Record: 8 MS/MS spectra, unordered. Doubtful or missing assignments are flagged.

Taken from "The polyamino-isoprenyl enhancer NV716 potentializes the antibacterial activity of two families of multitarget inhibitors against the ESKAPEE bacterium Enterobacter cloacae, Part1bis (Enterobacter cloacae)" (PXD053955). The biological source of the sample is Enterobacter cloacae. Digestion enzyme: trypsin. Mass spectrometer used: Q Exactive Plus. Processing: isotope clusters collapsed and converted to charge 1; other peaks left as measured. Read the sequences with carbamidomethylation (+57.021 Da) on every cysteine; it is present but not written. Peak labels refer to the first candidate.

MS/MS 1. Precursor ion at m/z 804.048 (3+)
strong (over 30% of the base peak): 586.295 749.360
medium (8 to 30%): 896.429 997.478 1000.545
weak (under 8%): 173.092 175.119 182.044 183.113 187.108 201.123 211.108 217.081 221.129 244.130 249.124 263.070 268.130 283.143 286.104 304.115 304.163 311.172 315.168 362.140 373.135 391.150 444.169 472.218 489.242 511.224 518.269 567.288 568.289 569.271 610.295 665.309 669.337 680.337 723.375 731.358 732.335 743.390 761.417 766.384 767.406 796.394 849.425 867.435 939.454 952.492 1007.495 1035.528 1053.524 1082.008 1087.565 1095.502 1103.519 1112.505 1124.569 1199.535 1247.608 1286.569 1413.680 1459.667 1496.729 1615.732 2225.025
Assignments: no ion series assigned
Putative peptide: unassigned

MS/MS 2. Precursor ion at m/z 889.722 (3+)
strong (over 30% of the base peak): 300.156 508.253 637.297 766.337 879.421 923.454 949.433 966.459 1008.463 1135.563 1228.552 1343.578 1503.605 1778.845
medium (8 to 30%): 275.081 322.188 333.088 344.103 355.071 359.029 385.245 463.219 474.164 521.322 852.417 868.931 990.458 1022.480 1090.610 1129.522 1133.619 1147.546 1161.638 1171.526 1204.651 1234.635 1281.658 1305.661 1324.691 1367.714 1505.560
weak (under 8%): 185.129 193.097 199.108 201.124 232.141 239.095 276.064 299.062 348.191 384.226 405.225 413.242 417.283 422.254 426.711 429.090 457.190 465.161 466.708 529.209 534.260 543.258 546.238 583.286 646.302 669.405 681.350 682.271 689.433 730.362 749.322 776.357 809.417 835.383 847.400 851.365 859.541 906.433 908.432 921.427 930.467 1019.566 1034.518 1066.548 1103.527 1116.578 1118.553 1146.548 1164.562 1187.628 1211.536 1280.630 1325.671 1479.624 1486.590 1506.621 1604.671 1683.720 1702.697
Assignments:
| m/z | ion |
|---|---|
| 322.188 | y2 |
| 508.253 | y4 |
| 637.297 | y5 |
| 766.337 | y6 |
| 879.421 | y7 |
| 1008.463 | y8 |
| 1171.526 | y9 |
| 1228.552 | y10 |
| 1343.578 | y11 |
| 1503.605 | y12 |
| 1604.671 | y13 |
| 851.365 | y14++ |
| 422.254 | b3 |
| 521.322 | b4 |
| 681.350 | b5 |
| 852.417 | b7 |
| 426.711 | b7++ |
| 966.459 | b8 |
| 1164.562 | b10 |
| 990.458 | y8-H2O |
| 1211.536 | y10-NH3 |
| 1486.590 | y12-NH3 |
| 405.225 | b3-NH3 |
| 835.383 | b7-NH3 |
| 949.433 | b8-NH3 |
| 1146.548 | b10-H2O |
| 1147.546 | b10-NH3 |
| 1479.624 | b13-NH3 |
| 199.108 | internal PT |
| 276.064 | internal CD |
| 333.088 | internal CDG |
| 463.219 | internal GYEI |
| 465.161 | internal DGYE |
| 474.164 | internal PTCD |
Putative peptide: K[+43.0058]LHVCGNNPTCDGYEIEEGEFR
Estimated probability: 0.90
Other candidates: n/a
Modified residues: carbamylation on K1
Share of listed intensity explained: 60%

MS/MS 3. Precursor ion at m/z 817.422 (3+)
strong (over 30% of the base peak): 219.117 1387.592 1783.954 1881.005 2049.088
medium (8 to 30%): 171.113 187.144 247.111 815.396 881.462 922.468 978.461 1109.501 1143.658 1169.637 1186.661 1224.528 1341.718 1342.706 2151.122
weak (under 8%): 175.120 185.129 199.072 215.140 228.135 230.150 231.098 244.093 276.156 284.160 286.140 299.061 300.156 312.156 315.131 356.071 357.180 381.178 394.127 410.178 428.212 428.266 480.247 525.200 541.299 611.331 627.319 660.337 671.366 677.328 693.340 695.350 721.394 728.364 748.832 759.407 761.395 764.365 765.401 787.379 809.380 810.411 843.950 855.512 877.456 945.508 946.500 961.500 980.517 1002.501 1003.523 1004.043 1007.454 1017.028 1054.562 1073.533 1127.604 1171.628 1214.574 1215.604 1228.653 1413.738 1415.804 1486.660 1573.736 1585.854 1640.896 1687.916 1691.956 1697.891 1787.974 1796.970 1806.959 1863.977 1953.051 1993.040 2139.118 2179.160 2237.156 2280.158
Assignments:
| m/z | ion |
|---|---|
| 175.120 | y1 |
| 855.512 | y7 |
| 1186.661 | y10 |
| 1415.804 | y12 |
| 1691.956 | y14 |
| 961.500 | y16++ |
| 1993.040 | y17 |
| 2151.122 | y19 |
| 2280.158 | y20 |
| 171.113 | b2 |
| 300.156 | b3 |
| 1169.637 | y10-NH3 |
| 1017.028 | y18-NH3++ |
Putative peptide: GLETGADDYITKPFSPK[+43.0058]ELVAR
Estimated probability: 0.30
Other candidates: n/a

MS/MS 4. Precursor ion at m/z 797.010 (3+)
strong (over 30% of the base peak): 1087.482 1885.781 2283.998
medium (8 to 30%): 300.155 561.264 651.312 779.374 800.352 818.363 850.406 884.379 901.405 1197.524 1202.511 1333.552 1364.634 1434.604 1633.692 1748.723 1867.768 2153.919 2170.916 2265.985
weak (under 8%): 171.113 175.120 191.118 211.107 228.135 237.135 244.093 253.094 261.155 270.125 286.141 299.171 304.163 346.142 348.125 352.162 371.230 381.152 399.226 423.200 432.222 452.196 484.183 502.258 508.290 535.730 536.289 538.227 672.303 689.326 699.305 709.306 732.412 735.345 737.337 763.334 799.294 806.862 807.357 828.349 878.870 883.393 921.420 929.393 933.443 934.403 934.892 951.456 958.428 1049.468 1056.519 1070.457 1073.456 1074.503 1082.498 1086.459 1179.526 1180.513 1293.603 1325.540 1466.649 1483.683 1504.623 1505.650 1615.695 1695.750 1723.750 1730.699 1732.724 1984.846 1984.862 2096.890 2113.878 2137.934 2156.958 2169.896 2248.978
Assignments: no ion series assigned
Putative peptide: not identified

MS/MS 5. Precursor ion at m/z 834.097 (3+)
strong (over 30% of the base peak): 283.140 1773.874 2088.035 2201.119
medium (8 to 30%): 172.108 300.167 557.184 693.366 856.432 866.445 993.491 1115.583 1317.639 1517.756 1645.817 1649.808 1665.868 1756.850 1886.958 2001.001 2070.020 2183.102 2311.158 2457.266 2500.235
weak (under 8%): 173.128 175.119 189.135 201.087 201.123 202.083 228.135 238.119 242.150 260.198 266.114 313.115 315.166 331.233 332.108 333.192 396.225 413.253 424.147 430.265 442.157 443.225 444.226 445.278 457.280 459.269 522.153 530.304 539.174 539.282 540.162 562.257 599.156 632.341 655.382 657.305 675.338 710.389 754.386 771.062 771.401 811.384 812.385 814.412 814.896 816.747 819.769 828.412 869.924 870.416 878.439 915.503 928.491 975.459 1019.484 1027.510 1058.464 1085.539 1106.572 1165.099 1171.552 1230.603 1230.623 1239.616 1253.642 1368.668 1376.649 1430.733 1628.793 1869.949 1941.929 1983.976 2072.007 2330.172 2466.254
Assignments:
| m/z | ion |
|---|---|
| 260.198 | y2 |
| 331.233 | y3 |
| 445.278 | y4 |
| 915.503 | y8 |
| 1115.583 | y10 |
| 1230.603 | y11 |
| 1317.639 | y12 |
| 1430.733 | y13 |
| 1517.756 | y14 |
| 1645.817 | y15 |
| 1773.874 | y16 |
| 1886.958 | y17 |
| 2001.001 | y18 |
| 2088.035 | y19 |
| 2201.119 | y20 |
| 1165.099 | y21++ |
| 300.167 | b2 |
| 413.253 | b3 |
| 1869.949 | b16 |
| 1085.539 | b19++ |
| 1027.510 | y9-NH3 |
| 1628.793 | y15-NH3 |
| 814.412 | y15-H2O++ |
| 814.896 | y15-NH3++ |
| 1756.850 | y16-NH3 |
| 878.439 | y16-H2O++ |
| 1983.976 | y18-NH3 |
| 2070.020 | y19-H2O |
| 2183.102 | y20-H2O |
| 2311.158 | y21-H2O |
| 283.140 | b2-NH3 |
| 396.225 | b3-NH3 |
| 710.389 | b6-NH3 |
| 1253.642 | b11-NH3 |
| 1368.668 | b12-NH3 |
| 173.128 | internal IS-CO |
| 201.087 | internal AE |
| 201.123 | internal IS |
| 202.083 | internal SN |
| 228.135 | internal NL |
| 242.150 | internal QI |
| 315.166 | internal ISN |
| 443.225 | internal QISN |
Putative peptide: K[+43.0058]QISNLQQSISDAEQRGENALK
Estimated probability: 0.80
Other candidates: [+43.0058]-KQISNLQQSISDAEQRGENALK 0.05
The site of the modification is ambiguous.

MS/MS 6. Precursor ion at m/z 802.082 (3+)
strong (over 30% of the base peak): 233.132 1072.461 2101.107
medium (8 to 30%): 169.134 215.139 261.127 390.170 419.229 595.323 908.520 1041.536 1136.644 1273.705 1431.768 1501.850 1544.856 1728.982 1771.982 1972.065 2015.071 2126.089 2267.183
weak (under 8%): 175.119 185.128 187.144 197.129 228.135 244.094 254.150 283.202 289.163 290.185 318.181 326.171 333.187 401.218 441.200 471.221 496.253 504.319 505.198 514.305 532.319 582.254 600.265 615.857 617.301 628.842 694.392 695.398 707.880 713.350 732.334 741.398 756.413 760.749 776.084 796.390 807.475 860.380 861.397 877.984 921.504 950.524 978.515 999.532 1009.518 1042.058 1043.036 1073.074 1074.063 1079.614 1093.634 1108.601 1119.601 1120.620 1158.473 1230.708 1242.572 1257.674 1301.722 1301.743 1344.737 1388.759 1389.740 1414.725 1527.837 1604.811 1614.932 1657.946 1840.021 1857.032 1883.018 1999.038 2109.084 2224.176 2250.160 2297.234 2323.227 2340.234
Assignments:
| m/z | ion |
|---|---|
| 175.119 | y1 |
| 333.187 | y3 |
| 496.253 | y4 |
| 595.323 | y5 |
| 694.392 | y6 |
| 807.475 | y7 |
| 908.520 | y8 |
| 1079.614 | y9 |
| 1136.644 | y10 |
| 1273.705 | y11 |
| 1344.737 | y12 |
| 1431.768 | y13 |
| 1544.856 | y14 |
| 1657.946 | y15 |
| 1771.982 | y16 |
| 950.524 | y17++ |
| 2015.071 | y18 |
| 261.127 | b2 |
| 390.170 | b3 |
| 505.198 | b4 |
| 860.380 | b7 |
| 289.163 | y5-H2O++ |
| 628.842 | y11-NH3++ |
| 707.880 | y13-NH3++ |
| 1527.837 | y14-NH3 |
| 877.984 | y16-NH3++ |
| 1883.018 | y17-NH3 |
| 999.532 | y18-NH3++ |
| 2126.089 | y19-H2O |
| 197.129 | b2-CH4SO |
| 326.171 | b3-CH4SO |
| 441.200 | b4-CH4SO |
| 796.390 | b7-CH4SO |
| 233.132 | a2 |
| 419.229 | internal VVYG |
| 471.221 | internal DQNL |
Putative peptide: M[+15.9949]LEDQNLISAHGK[+43.0058]TIVVYGTR
Estimated probability: 0.90
Other candidates: n/a
Modified residues: oxidation on M1 and carbamylation on K13
Share of listed intensity explained: 43%
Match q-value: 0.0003

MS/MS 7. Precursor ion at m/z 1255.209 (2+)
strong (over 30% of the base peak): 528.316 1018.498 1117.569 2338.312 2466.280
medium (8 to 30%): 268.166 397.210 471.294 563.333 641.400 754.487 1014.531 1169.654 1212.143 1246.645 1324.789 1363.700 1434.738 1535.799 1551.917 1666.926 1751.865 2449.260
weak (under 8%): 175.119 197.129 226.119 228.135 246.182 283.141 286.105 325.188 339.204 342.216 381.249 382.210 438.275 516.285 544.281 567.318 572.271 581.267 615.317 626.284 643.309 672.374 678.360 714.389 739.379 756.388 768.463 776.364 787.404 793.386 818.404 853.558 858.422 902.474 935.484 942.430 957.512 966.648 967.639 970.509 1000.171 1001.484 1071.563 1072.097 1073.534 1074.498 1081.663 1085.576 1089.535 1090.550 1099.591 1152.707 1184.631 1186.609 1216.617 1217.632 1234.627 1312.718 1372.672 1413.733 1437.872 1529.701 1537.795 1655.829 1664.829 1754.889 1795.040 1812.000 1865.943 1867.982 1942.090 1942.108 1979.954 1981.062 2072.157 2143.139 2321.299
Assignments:
| m/z | ion |
|---|---|
| 246.182 | y2 |
| 471.294 | y4 |
| 528.316 | y5 |
| 641.400 | y6 |
| 754.487 | y7 |
| 853.558 | y8 |
| 966.648 | y9 |
| 1081.663 | y10 |
| 1152.707 | y11 |
| 1324.789 | y13 |
| 1437.872 | y14 |
| 1551.917 | y15 |
| 1666.926 | y16 |
| 1795.040 | y17 |
| 1942.108 | y18 |
| 2338.312 | y22 |
| 1169.654 | y22++ |
| 268.166 | b3 |
| 438.275 | b5 |
| 567.318 | b6 |
| 714.389 | b7 |
| 957.512 | b9 |
| 1071.563 | b10 |
| 1184.631 | b11 |
| 2321.299 | y22-NH3 |
| 283.141 | internal GPQ |
| 325.188 | internal PQV |
| 381.249 | internal LLGP |
| 382.210 | internal GPQV |
| 397.210 | internal PVAE |
| 544.281 | internal PVAEF |
| 672.374 | internal PVAEFK |
Putative peptide: AVPVAEFKDNIATADIVLLGPQVK via the M+1 peak
Estimated probability: 0.98
Other candidates: n/a
Modified residues: none
Share of listed intensity explained: 38%
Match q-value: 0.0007

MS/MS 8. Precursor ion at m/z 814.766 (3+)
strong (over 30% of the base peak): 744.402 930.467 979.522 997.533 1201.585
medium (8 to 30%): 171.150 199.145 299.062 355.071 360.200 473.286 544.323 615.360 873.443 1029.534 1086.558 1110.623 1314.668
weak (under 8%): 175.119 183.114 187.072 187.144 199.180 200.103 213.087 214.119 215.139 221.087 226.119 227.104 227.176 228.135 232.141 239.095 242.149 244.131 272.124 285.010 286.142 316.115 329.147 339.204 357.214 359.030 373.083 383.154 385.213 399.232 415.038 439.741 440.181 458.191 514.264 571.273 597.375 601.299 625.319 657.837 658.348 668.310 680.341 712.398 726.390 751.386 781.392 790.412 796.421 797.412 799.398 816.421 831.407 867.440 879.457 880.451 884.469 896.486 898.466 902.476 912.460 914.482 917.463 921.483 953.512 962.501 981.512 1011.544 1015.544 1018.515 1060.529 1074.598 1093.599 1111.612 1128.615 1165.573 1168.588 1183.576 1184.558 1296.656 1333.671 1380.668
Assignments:
| m/z | ion |
|---|---|
| 175.119 | y1 |
| 232.141 | y2 |
| 360.200 | y3 |
| 473.286 | y4 |
| 544.323 | y5 |
| 615.360 | y6 |
| 744.402 | y7 |
| 873.443 | y8 |
| 930.467 | y9 |
| 1029.534 | y10 |
| 1086.558 | y11 |
| 1201.585 | y12 |
| 601.299 | y12++ |
| 1314.668 | y13 |
| 657.837 | y13++ |
| 199.145 | b2 |
| 597.375 | b5 |
| 712.398 | b6 |
| 1015.544 | b9 |
| 726.390 | y7-H2O |
| 912.460 | y9-H2O |
| 1183.576 | y12-H2O |
| 1184.558 | y12-NH3 |
| 1296.656 | y13-H2O |
| 796.421 | b7-NH3 |
| 896.486 | b8-H2O |
| 997.533 | b9-H2O |
| 1110.623 | b10-H2O |
| 1111.612 | b10-NH3 |
| 171.150 | a2 |
| 187.072 | internal GE |
| 187.144 | internal TI-CO |
| 199.180 | internal II-CO |
| 214.119 | internal GVG |
| 215.139 | internal TI |
| 227.176 | internal II |
| 228.135 | internal IN |
| 242.149 | internal IQ |
| 272.124 | internal DGV |
| 286.142 | internal IDG |
| 316.115 | internal GEE |
| 329.147 | internal DGVG |
| 514.264 | internal INK[+43.0058]D |
Putative peptide: VVINK[+43.0058]DTTTIIDGVGEEAAIQGR
Estimated probability: 0.90
Other candidates: n/a
Modified residues: carbamylation on K5
Share of listed intensity explained: 72%